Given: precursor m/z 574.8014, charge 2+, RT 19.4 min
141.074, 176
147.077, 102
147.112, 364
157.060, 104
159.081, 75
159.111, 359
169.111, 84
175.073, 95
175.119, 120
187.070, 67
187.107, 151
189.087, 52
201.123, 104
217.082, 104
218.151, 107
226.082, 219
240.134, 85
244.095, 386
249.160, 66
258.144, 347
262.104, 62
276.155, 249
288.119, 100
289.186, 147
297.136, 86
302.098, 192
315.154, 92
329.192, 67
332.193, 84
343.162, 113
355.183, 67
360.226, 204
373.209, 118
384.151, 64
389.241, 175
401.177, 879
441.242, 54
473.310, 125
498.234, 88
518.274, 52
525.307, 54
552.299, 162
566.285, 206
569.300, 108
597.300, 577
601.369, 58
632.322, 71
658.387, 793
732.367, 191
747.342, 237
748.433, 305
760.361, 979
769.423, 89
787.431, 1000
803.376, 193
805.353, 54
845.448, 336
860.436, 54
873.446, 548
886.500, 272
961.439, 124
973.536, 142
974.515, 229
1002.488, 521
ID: REDPVYLEK, probability 95%
PTMs: none
Elemental formula: C51H81N13O17
Calculated monoisotopic mass: 1147.5873 Da
Error: +0.8 ppm
Bond coverage: 6 of 8
Order not fixed by the main ion series: R1-D3
Peak annotations:
mz,ion
760.361,b6
401.177,b3
597.300,b5
873.446,b7
1002.488,b8
147.112,y1
258.144,y2-H2O
845.448,y7-H2O
748.433,y6
276.155,y2
566.285,precursor-NH3 2+
732.367,a6
389.241,y3
552.299,y4
569.300,a5
498.234,b4
384.151,b3-NH3

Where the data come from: Species: Arabidopsis thaliana. Digestion: trypsin. Instrument | Q Exactive.